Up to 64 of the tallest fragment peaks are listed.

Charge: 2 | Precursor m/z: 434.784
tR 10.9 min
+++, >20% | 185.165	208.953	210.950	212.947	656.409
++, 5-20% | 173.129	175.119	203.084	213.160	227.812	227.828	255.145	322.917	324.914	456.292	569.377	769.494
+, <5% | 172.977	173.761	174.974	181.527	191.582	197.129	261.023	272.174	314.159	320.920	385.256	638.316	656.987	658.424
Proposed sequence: VISLALPR
Probability correct: 0.99
Other contenders: none close
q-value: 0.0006; Neutral mass: 867.553 Da; Order not shown by the fragments: none
Ions assigned: y1 at 175.12, y2 at 272.17, y3 at 385.26, y4 at 456.29, y5 at 569.38, y6 at 656.41, y7 at 769.49, b2 at 213.16, y2-17 at 255.15, a2 at 185.17

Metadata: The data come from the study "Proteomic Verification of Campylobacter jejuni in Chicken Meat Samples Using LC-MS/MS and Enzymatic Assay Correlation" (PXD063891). Sample details: material: bacterial colonies isolated from retail chicken meat; medium: selective agar, microaerobic, 37 °C; extract: whole-cell lysate, in-gel trypsin digest. enzyme=trypsin. The experiment used Orbitrap Exploris 240 as its mass spectrometer.